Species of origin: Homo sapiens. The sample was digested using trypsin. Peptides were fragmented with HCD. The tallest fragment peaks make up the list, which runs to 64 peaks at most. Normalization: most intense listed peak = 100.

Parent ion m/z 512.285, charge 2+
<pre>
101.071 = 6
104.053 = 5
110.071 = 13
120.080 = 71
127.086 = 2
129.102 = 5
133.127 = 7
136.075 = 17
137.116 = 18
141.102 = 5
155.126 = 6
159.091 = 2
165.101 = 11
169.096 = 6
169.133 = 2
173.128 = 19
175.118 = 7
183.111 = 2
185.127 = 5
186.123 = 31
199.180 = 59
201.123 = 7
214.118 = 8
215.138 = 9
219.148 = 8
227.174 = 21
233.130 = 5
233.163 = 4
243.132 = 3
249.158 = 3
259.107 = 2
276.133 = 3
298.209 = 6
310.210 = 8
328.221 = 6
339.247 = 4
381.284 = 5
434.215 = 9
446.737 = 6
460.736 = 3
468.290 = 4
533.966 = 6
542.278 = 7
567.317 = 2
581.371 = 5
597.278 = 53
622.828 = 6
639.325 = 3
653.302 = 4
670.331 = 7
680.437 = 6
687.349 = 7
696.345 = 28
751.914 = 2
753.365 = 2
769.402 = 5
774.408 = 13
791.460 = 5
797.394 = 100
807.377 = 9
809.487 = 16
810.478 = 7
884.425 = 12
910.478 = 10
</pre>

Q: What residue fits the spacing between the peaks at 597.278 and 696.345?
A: The distance between the peaks is 99.067, which fits the residue mass of valine (V), 99.068.

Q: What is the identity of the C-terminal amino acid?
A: It is arginine (R).

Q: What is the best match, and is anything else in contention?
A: LLTVYC[+57.0215]VR - probable, 85% or LITVYC[+57.0215]VR - unlikely, 10%
I/L variants: identical fragment masses.

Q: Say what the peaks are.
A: [(136.075, "immonium Y"), (173.128, "internal TV-CO"), (175.118, "y1"), (183.111, "internal TV-H2O"), (199.180, "a2"), (201.123, "internal TV"), (215.138, "internal LT"), (227.174, "b2"), (310.210, "b3-H2O"), (328.221, "b3"), (434.215, "y3"), (446.737, "y7-H2O^2"), (597.278, "y4"), (696.345, "y5"), (797.394, "y6"), (910.478, "y7")]

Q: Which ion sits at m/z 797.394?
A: The ion y6 accounts for m/z 797.394: the last 6 residues (TVYCVR), charge 1+.

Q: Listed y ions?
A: y1, y3, y4, y5, y6 and y7.

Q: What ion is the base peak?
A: mz=797.394; ion=y6; description=the last 6 residues (TVYCVR), charge 1+

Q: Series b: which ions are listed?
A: b2 and b3.